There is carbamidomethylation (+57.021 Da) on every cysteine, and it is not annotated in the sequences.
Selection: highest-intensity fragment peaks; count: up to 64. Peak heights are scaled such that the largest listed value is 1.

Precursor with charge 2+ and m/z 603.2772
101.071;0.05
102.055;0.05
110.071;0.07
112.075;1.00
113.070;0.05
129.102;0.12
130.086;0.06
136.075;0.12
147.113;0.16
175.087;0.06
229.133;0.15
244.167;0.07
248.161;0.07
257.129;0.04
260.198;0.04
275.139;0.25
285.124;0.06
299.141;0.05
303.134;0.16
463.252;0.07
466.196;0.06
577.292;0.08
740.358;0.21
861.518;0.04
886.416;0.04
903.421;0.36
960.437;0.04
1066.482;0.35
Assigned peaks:
mz,ion
112.075,a1
903.421,y7
1066.482,y8
275.139,a2
740.358,y6
303.134,b2
147.113,y1
129.102,y1-H2O
136.075,imm Y
577.292,y5
463.252,y4
248.161,y2
130.086,y1-NH3
466.196,b3
285.124,b2-H2O
101.071,imm Q
Proposed peptide: [Acetyl]-PYYYNSQTK - firm, 99%
Error: -0.2 ppm
Explained intensity: 82%
Backbone bonds with an ion: 7 of 8
Protein: Pre-mRNA-processing factor 40 homolog A (PRPF40A, O75400)
Observed mass: 1204.540 Da
Order not shown by the fragments: S6-Q7

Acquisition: Sample organism: Homo sapiens. Proteins were digested with trypsin. The fragments were produced by HCD.